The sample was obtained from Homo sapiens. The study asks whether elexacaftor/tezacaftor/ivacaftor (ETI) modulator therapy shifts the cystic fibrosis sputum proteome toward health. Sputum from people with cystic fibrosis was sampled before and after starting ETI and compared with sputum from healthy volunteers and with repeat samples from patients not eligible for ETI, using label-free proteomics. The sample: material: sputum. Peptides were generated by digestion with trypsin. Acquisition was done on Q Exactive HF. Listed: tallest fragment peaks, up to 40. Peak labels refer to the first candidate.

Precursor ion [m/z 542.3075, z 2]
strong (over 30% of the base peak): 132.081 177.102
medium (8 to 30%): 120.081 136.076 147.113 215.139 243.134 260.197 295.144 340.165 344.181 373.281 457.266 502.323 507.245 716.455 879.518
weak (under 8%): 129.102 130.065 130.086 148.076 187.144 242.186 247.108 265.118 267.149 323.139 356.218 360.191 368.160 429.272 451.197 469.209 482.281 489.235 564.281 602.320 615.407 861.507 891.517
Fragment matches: y1+ +K (147.113); y2+ +L (260.197); y3+ +I (373.281); y4+ +E (502.323); y5+ +I (615.407); y6+ +T (716.455); y7+ +Y (879.518); b2+ +[Carbamidomethyl]-FY (368.160); b3+ +T (469.209); y1-H2O+ (129.102); y1-NH3+ (130.086); y2-H2O+ (242.186); y7-H2O+ (861.507); b3-H2O+ (451.197); b4-H2O+ (564.281); a1+ (177.102); a2+ (340.165); int TI-CO (187.144); int TI (215.139); int IE (243.134); int YT-H2O (247.108); int YT (265.118); int TIE (344.181); int IEI (356.218); int TIEI (457.266); int YTIE (507.245); immonium F (120.081); immonium Y (136.076)
Putative peptide: [Carbamidomethyl]-FYTIEILK, probability 0.90
Modified residues: carbamidomethylation on the N-terminus
Chemical formula: C53H82N10O14
Theoretical neutral mass: 1082.6012 Da
Error: -0.7 ppm
Explained intensity: 82%
From protein: Prolactin-inducible protein (PIP, P12273)
Location: 137-144
Protein's organism: Homo sapiens
Precursor neutral mass: 1082.600 Da
Order taken from the database: none